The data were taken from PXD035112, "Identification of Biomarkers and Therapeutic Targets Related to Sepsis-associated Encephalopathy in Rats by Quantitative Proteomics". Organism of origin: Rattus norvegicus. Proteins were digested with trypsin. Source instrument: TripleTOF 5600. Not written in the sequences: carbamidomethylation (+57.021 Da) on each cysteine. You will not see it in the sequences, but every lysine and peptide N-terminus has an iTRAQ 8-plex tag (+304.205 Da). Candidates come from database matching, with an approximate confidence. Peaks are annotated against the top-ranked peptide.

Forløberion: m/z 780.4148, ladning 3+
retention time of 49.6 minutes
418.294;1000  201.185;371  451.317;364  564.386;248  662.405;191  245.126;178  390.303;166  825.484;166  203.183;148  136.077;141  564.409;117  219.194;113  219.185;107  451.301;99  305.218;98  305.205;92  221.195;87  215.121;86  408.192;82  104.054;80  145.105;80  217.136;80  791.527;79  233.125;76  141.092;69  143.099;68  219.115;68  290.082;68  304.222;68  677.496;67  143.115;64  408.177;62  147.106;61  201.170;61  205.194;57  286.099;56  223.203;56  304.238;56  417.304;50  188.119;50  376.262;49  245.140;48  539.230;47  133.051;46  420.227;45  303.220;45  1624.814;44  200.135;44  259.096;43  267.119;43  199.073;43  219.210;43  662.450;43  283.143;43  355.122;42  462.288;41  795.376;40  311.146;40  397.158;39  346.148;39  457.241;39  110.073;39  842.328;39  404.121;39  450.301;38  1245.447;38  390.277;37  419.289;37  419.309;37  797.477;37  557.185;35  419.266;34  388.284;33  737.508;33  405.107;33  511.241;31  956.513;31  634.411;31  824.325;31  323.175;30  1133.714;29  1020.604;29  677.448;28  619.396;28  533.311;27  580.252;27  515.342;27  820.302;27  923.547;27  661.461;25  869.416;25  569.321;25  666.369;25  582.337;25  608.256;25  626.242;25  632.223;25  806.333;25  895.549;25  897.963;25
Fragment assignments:
104.054	Imm-M
136.077	Imm-Y
390.303	a1+
404.121	internal CEN
405.107	internal DCE
408.192	internal PFY
418.294	b1+
451.317	y1+
515.342	b2+
539.230	internal PFYM
564.409	y2+
634.411	a3+
662.405	b3+
677.496	y3+
791.527	y4+
825.484	b4+
956.513	b5+
Best hit: IPFYMSTDCENLLK - 99%
PTMs: only the fixed ones; Calculated mass: 2338.2163 Da; Explained intensity: 36%; Bond coverage: 9 of 13; Precursor neutral mass: 2338.223 Da; Residues whose order the peaks leave open: S6-E10